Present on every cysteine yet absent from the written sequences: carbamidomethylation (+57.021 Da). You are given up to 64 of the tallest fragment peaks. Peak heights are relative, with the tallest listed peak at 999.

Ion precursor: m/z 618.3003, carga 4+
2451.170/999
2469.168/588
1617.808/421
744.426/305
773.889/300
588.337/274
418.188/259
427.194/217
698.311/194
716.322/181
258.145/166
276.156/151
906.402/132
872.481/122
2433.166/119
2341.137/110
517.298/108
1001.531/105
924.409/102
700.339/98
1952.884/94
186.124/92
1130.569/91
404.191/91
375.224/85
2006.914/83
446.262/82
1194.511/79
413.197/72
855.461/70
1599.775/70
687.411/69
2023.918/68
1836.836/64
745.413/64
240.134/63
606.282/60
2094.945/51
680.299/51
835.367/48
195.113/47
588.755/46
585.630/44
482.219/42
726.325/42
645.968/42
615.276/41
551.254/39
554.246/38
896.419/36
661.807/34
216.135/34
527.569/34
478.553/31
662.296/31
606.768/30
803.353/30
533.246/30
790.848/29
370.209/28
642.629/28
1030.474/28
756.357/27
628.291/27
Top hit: EGGKGASEHAGGSSKEEQGVAAAVEK [99%]
Modified residues: none | Monoisotopic mass: 2469.1732 Da | Precursor mass error: -0.4 ppm | Intensity explained: 57% | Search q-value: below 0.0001 | Measured neutral mass: 2469.172 Da
Annotation: {"276.156": "y2", "375.224": "y3", "446.262": "y4", "517.298": "y5", "588.337": "y6", "744.426": "y8", "872.481": "y9", "1001.531": "y10", "1130.569": "y11", "773.889": "y16^2+", "1617.808": "y17", "585.630": "y18^3+", "700.339": "y22^3+", "2341.137": "y25", "716.322": "b8", "427.194": "b9^2+", "606.768": "b14^2+", "628.291": "b20^3+", "258.145": "y2-H2O", "855.461": "y9-NH3", "698.311": "b8-H2O", "835.367": "b9-H2O", "418.188": "b9-H2O^2+", "906.402": "b10-H2O", "482.219": "b11-H2O^2+", "554.246": "b13-H2O^2+", "1194.511": "b14-H2O", "661.807": "b15-H2O^2+", "662.296": "b15-NH3^2+", "726.325": "b16-H2O^2+", "790.848": "b17-H2O^2+", "2006.914": "b22-H2O", "186.124": "int. GK", "216.135": "int. SK"}

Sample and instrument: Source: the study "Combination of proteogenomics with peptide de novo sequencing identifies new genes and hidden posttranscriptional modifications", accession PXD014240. The sample is from Sordaria macrospora. Experimental condition: strain: R19027 (wild type); genotype: wild type; genome: PRJNA391581; material: mycelium; time: 7 days; medium: BMM liquid medium; method: trypsin digestion, pH 8. Proteins were subjected to digestion with trypsin.